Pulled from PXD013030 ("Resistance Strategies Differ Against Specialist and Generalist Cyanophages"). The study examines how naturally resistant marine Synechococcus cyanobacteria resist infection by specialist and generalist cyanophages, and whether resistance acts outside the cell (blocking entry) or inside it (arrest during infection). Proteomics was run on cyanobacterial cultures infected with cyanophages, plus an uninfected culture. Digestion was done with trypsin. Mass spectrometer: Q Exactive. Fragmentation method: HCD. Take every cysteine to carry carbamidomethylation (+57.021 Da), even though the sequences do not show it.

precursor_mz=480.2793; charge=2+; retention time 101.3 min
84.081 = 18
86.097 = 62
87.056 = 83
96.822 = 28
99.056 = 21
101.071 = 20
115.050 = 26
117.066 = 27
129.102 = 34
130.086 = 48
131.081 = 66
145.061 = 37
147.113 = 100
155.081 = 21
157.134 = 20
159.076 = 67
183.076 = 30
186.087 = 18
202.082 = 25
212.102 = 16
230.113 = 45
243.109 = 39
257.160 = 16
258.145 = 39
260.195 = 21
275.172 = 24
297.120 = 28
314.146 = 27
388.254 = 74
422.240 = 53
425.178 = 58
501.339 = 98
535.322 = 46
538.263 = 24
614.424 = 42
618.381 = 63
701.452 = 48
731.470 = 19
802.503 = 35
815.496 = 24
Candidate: GSNSLIGAIK
Estimated confidence: confident, 99%
Competing matches: none
Matched intensity: 45%
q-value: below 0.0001
Precursor neutral mass: 958.544 Da
Fragment assignments: imm(K-NH3) 84.081, imm(L/I) 86.097, imm(N) 87.056, a2 117.066, y1-H2O 129.102, y1-NH3 130.086, b2 145.061, y1 147.113, y2 260.195, y4 388.254, y5 501.339, y6 614.424, y7 701.452, y8 815.496